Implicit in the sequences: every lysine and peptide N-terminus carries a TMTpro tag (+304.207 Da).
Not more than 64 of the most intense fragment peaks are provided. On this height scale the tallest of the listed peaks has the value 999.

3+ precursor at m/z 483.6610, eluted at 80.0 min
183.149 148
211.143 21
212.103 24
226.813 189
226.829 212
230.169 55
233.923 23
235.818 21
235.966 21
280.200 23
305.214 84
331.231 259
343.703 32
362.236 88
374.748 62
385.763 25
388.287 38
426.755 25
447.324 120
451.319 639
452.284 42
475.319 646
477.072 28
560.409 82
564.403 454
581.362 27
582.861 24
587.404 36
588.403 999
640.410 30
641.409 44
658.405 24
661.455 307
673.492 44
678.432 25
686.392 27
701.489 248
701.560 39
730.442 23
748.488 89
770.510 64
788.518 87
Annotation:
m/z 183.149: internal PL-CO
m/z 211.143: internal PL
m/z 305.214: whole tag
m/z 331.231: y3++
m/z 362.236: b1
m/z 374.748: y4++
m/z 447.324: a2
m/z 451.319: y1
m/z 475.319: b2
m/z 560.409: a3
m/z 564.403: y2
m/z 588.403: b3
m/z 661.455: y3
m/z 673.492: a4
m/z 701.489: b4
m/z 748.488: y4
m/z 770.510: b5-H2O
m/z 788.518: b5
Peptide matches:
- GILISPLK, firm, 99%
PTMs: only the fixed ones
Chemical formula: C56[13C]14H123N11[15N]4O16
Theoretical neutral mass: 1447.9623 Da
Matched intensity: 81%
Bonds covered: 7 of 7
Residues whose order the peaks leave open: none

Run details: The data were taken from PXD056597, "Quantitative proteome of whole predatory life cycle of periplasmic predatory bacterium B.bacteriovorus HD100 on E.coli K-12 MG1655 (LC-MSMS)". organism=Bdellovibrio bacteriovorus HD100. Sample conditions: strain: HD100 and K-12 MG1655; material: cell pellet; genotype: wild type; medium: Ca/HEPES buffer. Digestion of the proteins employed trypsin. Acquired on Orbitrap Fusion Lumos.